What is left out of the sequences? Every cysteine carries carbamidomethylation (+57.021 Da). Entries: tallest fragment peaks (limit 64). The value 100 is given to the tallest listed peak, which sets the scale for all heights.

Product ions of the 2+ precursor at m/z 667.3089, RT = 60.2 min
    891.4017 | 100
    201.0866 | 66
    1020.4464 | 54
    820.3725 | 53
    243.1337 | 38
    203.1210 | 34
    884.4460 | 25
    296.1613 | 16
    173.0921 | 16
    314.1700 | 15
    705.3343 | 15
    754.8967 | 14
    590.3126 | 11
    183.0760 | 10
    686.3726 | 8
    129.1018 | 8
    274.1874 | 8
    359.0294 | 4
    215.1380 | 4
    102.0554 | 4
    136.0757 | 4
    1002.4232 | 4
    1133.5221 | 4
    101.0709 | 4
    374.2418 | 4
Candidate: EALEADDSEAGVK, 0.99
Modified residues: none | Elemental formula: C54H88N14O25 | Precursor mass error: -0.9 ppm | Intensity explained: 80% | Bond coverage: 7 of 12 | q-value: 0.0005 | Measured neutral mass: 1332.603 Da
Fragment ions: 374.2418 y4, 590.3126 y6, 705.3343 y7, 820.3725 y8, 891.4017 y9, 1020.4464 y10, 1133.5221 y11, 201.0866 b2, 314.1700 b3, 129.1018 y1-H2O, 183.0760 b2-H2O, 296.1613 b3-H2O, 102.0554 a1, 173.0921 a2, 215.1380 internal-LE-CO, 243.1337 internal-LE

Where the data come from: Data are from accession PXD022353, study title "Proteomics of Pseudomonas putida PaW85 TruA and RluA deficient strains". Material from Pseudomonas putida KT2440 was analysed. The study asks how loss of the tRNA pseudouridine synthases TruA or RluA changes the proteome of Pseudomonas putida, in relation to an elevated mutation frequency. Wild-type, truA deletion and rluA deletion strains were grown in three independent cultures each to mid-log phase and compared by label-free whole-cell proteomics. Sample details: strain: PaW85 (KT2440 isogenic); material: whole cells; genotype: truA deletion; medium: M9 glucose + casamino acids; time: mid-log phase. Proteins were proteolysed with trypsin. Spectra from LTQ Orbitrap XL.